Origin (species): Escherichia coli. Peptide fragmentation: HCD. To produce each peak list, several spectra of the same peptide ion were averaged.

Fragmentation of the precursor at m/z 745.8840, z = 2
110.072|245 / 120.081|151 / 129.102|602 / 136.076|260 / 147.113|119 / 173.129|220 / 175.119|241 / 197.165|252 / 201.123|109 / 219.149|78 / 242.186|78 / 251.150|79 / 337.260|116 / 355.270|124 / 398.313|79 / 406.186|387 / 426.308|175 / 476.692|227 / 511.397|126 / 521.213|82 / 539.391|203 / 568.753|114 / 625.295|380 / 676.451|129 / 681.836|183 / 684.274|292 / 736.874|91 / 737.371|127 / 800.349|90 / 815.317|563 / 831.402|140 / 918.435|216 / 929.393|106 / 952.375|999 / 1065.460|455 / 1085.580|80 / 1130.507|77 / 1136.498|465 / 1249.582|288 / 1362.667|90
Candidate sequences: {"KLLALHMYDC[+57.0215]AR": 0.99}
PTMs: carbamidomethylation on C10; Elemental formula: C65H107N19O17S2; Calculated monoisotopic mass: 1489.7534 Da; Explained intensity: 76%; Backbone bonds with an ion: 10 of 11; Protein: Asparagine synthetase B [glutamine-hydrolyzing] (asnB, P22106); Order not fixed by the main ion series: C10-A11
Fragment matches: 175.119 y1; 406.186 y3; 521.213 y4; 684.274 y5; 815.317 y6; 952.375 y7; 476.692 y7^2; 1065.460 y8; 1136.498 y9; 568.753 y9^2; 1249.582 y10; 625.295 y10^2; 1362.667 y11; 681.836 y11^2; 242.186 b2; 355.270 b3; 426.308 b4; 539.391 b5; 676.451 b6; 1085.580 b9; 337.260 b3-18; 398.313 a4; 511.397 a5; 736.874 parent-18^2; 737.371 parent-17^2; 251.150 int LH; 110.072 imm H; 136.076 imm Y